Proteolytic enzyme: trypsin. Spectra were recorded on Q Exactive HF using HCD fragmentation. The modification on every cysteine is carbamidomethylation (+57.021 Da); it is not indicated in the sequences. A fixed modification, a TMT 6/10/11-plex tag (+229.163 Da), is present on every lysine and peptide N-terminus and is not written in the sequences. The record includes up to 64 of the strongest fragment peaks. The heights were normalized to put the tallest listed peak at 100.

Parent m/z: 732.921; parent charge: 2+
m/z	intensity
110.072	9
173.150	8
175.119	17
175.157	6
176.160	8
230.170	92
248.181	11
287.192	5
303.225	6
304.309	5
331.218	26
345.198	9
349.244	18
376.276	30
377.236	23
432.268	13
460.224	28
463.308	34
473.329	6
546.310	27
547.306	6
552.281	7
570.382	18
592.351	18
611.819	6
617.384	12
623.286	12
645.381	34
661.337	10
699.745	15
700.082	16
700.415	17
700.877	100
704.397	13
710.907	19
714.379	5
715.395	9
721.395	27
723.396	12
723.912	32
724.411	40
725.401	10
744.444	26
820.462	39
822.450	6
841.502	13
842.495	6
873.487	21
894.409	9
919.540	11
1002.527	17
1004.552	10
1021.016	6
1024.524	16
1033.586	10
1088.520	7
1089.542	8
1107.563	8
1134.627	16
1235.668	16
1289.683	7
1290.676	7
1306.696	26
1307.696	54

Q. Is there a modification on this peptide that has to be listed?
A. Modifications to report: none.

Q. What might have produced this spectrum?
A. TTNVVEESK (0.99)

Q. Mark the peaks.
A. 230.170 = cleaved tag; 303.225 = a1; 331.218 = b1; 376.276 = y1; 432.268 = b2; 463.308 = y2; 546.310 = b3; 592.351 = y3; 617.384 = a4; 645.381 = b4; 721.395 = y4; 723.912 = precursor-H2O 2+; 724.411 = precursor-NH3 2+; 744.444 = b5; 820.462 = y5; 873.487 = b6; 919.540 = y6; 1002.527 = b7; 1033.586 = y7; 1134.627 = y8
Likely interfering peptide: DDYPSSPPK/2 at m/z 732.39, with 460.224 = b2; 473.329 = y2; 570.382 = y3; 623.286 = b3; 841.502 = y6; 894.409 = b6